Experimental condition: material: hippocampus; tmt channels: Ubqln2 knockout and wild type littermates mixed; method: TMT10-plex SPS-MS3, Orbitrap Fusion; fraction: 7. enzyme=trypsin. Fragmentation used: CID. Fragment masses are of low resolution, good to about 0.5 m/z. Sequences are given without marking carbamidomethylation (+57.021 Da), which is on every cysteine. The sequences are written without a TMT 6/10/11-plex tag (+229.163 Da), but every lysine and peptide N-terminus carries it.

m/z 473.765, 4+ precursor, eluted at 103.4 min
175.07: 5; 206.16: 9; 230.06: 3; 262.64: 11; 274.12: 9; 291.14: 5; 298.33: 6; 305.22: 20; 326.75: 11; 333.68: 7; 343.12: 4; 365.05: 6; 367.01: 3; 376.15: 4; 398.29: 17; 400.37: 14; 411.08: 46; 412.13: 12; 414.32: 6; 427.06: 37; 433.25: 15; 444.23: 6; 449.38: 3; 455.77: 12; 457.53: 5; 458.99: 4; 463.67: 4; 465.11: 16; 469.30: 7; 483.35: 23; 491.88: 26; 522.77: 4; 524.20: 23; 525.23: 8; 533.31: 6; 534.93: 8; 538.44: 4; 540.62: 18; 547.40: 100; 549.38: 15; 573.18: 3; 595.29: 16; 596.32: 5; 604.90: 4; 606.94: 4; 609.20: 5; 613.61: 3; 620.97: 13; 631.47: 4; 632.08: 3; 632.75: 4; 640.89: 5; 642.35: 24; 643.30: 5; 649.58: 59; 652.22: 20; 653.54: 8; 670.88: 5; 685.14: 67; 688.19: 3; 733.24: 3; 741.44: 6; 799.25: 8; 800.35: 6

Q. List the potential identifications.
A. LEHGEGLQFGAIHVR
Certainty: 99%
Lower-ranked matches: none found

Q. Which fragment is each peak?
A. 175.07 = y1 | 274.12 = y2 | 411.08 = y3 | 206.16 = y3++ | 524.20 = y4 | 262.64 = y4++ | 595.29 = y5 | 652.22 = y6 | 326.75 = y6++ | 799.25 = y7 | 400.37 = y7++ | 549.38 = y10++ | 642.35 = y12++ | 343.12 = b1 | 609.20 = b3 | 305.22 = b3++ | 398.29 = b5++ | 427.06 = b6++ | 483.35 = b7++ | 547.40 = b8++ | 620.97 = b9++ | 649.58 = b10++ | 685.14 = b11++ | 741.44 = b12++ | 444.23 = a2 | 412.13 = y3 iso1 | 525.23 = y4 iso1 | 596.32 = y5 iso1

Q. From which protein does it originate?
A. Hydroxyacylglutathione hydrolase-like protein (Haghl, Q9DB32, Mus musculus), residues 89 to 103.

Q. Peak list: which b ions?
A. b1, b3, b5, b6, b7, b8, b9, b10, b11 and b12.

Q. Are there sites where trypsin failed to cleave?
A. No missed sites.

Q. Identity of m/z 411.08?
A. The identity of the m/z 411.08 peak is y3: the last 3 residues (HVR), charge 1+.